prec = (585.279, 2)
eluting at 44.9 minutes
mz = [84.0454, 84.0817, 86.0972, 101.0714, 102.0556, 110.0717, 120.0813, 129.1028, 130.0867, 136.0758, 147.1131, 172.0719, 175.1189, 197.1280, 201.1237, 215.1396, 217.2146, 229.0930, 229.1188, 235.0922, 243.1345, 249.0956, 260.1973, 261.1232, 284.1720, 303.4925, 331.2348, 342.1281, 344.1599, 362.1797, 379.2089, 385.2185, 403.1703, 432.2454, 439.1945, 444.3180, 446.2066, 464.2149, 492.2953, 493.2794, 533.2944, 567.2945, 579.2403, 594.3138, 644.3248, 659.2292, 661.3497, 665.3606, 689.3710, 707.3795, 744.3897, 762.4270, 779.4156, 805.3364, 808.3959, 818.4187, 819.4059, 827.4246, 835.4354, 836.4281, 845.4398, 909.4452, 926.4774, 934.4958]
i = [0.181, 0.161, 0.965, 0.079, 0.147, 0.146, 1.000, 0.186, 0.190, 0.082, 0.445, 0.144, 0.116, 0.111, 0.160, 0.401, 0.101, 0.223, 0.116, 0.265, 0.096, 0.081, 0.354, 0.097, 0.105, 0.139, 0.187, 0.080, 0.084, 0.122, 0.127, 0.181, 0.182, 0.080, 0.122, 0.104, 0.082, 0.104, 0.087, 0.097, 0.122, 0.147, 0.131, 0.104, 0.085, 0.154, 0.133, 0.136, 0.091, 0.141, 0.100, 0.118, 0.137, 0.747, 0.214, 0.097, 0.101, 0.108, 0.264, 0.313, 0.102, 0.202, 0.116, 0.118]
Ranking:
* [Acetyl]-AFTM[Oxidation]QTGDLK (99%)
Intensity explained: 41%
Bonds covered: 7 of 9
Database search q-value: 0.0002
Protein match: Hsc70-interacting protein 2 (HIP-R, Q86DS1)
Location: 2-11
Species: Drosophila melanogaster
Measured neutral mass: 1168.543 Da
Order taken from the database: A1-F2, G7-D8
Fragment ions: 147.1131 y1, 260.1973 y2, 432.2454 y4, 533.2944 y5, 661.3497 y6, 808.3959 y7, 909.4452 y8, 261.1232 b2, 129.1028 y1-H2O, 130.0867 y1-NH3, 644.3248 y6-NH3, 744.3897 y7-CH4SO, 845.4398 y8-CH4SO, 344.1599 b3-H2O, 84.0454 immonium Q-NH3, 84.0817 immonium K-NH3, 86.0972 immonium L/I, 101.0714 immonium Q, 120.0813 immonium F

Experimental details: Species: Drosophila melanogaster. Cells were separated with a subcellular protein fractionation kit with an adapted MNase step, then digested by iST with SP3. Peptides were run on nanoLC C18 with a 50-min gradient and DDA on a Q Exactive HF or Orbitrap Exploris 480. Conditions of this sample: material: cultured cells; medium: Schneider's Drosophila medium; time: 48 h. Proteins were subjected to digestion with trypsin. Measured on Q Exactive HF (HCD).